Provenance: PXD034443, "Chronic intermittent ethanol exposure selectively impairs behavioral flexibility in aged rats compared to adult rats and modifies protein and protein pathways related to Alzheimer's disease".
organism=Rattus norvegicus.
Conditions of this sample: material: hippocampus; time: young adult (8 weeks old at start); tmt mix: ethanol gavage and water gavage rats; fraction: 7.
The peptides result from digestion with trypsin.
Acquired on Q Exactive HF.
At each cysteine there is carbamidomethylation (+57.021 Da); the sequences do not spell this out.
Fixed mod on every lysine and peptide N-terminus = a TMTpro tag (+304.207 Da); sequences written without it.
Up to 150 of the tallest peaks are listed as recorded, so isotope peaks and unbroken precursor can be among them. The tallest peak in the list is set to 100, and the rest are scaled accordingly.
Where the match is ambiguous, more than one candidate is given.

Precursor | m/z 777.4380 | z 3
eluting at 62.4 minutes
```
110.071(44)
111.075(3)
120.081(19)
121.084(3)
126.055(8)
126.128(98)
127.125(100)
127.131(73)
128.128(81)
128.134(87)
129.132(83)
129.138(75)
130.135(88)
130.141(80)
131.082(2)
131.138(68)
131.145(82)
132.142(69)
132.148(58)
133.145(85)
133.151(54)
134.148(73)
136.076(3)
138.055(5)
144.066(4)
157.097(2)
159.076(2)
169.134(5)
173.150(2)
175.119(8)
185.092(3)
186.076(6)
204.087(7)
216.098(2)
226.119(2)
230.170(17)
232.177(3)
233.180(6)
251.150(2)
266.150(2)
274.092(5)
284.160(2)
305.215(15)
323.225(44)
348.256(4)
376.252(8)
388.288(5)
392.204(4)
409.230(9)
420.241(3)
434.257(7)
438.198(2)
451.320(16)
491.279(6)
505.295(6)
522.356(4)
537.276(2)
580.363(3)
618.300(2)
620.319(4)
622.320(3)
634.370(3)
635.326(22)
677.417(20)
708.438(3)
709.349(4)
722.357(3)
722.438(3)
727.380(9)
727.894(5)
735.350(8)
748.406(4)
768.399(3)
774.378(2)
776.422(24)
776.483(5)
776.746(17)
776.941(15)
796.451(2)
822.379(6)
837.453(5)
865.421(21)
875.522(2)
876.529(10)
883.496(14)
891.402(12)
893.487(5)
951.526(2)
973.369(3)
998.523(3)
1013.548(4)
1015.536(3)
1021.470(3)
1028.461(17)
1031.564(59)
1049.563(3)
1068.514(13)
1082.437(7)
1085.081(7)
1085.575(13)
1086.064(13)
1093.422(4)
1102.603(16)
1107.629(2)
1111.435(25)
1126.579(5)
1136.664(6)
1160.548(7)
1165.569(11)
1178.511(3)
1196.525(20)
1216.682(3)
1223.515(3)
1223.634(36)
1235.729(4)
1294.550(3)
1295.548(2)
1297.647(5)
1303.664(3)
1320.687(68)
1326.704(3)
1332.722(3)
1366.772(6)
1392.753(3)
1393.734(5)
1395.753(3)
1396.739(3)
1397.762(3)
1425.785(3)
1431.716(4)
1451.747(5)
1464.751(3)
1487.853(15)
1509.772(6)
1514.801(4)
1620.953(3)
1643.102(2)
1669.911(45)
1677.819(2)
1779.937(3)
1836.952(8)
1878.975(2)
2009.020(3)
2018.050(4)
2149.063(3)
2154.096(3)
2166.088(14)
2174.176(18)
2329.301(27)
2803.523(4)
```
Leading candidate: EGMSPSEKPAWAK [high]
Formula: C86[13C]21H171N19[15N]6O29S
Share of listed intensity explained: 56%
Bond coverage: 8 of 12
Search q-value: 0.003
Protein: non-specific serine/threonine protein kinase (Tnik, A0A0G2K490)
Location: 523-535
Organism: Rattus norvegicus
Peak assignments: 451.320 (y1), 522.356 (y2), 708.438 (y3), 876.529 (y5), 434.257 (b1), 491.279 (b2), 622.320 (b3), 709.349 (b4), 727.894 (b8^2+), 305.215 (whole tag), 126.128 (reporter), 127.125 (reporter), 127.131 (reporter), 128.128 (reporter), 128.134 (reporter), 129.132 (reporter), 129.138 (reporter), 130.135 (reporter), 130.141 (reporter), 131.138 (reporter), 131.145 (reporter), 132.142 (reporter), 132.148 (reporter), 133.145 (reporter), 133.151 (reporter), 134.148 (reporter)